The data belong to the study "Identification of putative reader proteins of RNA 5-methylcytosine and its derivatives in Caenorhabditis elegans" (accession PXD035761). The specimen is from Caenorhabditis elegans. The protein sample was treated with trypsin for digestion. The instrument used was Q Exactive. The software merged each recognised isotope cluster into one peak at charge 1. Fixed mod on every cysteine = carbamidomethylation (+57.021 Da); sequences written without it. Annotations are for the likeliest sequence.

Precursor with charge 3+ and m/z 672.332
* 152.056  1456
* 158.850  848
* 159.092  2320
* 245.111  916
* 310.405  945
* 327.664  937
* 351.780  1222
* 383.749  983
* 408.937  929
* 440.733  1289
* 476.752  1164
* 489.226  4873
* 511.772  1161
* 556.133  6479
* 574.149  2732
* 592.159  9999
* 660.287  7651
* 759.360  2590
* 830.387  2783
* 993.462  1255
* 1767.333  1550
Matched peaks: {"159.092": "immonium W", "245.111": "y4++", "489.226": "y4", "660.287": "y6", "759.360": "y7", "830.387": "y8", "993.462": "y9"}
Assignment: PATVPDLWAAYAVGNPGCR
How sure: very likely
Formula: C90H135N25O26S
Bonds covered: 5 of 18
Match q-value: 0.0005
Taxon: Caenorhabditis elegans